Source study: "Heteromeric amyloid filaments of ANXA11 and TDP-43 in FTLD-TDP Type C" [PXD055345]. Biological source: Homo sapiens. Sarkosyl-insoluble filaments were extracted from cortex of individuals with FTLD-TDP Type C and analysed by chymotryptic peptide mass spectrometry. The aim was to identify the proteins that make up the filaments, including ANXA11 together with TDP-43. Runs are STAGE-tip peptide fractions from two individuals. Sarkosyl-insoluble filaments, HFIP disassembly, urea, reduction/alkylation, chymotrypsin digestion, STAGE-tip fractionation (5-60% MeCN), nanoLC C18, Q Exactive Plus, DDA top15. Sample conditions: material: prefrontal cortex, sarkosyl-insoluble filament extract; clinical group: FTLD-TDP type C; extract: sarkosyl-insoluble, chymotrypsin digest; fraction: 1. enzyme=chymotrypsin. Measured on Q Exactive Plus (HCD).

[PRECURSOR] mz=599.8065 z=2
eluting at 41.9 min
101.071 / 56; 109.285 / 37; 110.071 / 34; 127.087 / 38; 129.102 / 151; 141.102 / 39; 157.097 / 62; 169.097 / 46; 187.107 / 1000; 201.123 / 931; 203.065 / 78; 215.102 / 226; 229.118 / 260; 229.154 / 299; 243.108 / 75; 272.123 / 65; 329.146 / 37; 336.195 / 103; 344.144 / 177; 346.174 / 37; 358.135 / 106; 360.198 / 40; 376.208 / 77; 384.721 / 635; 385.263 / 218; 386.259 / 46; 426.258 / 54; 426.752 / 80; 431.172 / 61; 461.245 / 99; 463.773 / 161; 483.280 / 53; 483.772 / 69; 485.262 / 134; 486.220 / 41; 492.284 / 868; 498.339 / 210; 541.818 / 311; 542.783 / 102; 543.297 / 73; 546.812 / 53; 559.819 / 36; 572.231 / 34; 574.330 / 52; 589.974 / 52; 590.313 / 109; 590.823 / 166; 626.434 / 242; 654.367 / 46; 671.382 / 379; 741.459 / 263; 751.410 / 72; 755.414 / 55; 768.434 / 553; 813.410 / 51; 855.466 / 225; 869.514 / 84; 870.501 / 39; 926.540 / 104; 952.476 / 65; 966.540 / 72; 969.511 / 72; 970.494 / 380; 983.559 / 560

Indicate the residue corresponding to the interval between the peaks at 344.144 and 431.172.
The observed gap, 87.028, agrees with the residue mass of serine (S), 87.032.

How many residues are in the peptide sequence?
Peptide length = 11 residues.

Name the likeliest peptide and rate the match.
{"DIDSPPITARN": "99%"}

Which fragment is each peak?
* 201.123 = a_2
* 384.721 = y_7^2
* 768.434 = y_7
* 970.494 = y_9
* 671.382 = y_6
* 229.118 = b_2
* 855.466 = y_8
* 344.144 = b_3
* 336.195 = y_6^2
* 461.245 = y_4
* 376.208 = y_7-NH3^2
* 751.410 = y_7-NH3
* 952.476 = y_9-H2O
* 431.172 = b_4
* 574.330 = y_5
* 360.198 = y_3

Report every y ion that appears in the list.
y3, y4, y5, y6, y7, y8 and y9.

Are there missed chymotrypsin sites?
None.

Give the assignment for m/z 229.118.
Assignment for m/z 229.118: b_2, i.e. the first 2 residues (DI), charge 1+.